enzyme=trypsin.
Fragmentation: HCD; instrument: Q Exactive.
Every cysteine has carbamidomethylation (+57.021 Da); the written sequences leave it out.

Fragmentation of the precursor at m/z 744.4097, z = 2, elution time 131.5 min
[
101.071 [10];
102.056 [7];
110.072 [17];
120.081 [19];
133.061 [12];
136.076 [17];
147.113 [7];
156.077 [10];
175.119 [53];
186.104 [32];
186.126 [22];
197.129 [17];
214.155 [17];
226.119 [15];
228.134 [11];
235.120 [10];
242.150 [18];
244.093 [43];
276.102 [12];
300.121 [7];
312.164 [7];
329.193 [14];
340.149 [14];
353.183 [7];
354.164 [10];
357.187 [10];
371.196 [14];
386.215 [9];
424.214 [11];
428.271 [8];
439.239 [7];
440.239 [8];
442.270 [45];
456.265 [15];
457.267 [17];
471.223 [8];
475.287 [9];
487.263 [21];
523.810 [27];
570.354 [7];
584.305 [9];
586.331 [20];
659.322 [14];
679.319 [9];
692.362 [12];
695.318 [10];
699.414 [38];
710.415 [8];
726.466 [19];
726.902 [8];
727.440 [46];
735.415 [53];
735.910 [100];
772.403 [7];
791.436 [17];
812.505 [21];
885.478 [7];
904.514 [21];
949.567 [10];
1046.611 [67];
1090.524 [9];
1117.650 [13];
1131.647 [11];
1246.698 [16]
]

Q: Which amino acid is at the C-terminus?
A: K, lysine.

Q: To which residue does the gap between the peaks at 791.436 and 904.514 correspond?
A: Gap of 113.078 observed, consistent with residue mass 113.084 for leucine or isoleucine (L/I).

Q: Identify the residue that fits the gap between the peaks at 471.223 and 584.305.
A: Spacing 113.082 -> leucine or isoleucine (L/I), residue mass 113.084.

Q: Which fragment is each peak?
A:
- 101.07: imm(Q)
- 136.08: imm(Y)
- 147.11: y1
- 244.09: b2
- 340.15: b3-NH3
- 442.27: y4
- 471.22: b4
- 584.31: b5
- 692.36: y6
- 735.42: precursor-H2O 2+
- 791.44: y7
- 904.51: y8
- 1131.65: y10

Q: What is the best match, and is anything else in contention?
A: DQLNIIVSYPPTK
Match probability: 99%

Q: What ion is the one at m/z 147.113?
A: The signal at m/z 147.113 is annotated y1: the last residue (K), charge 1+.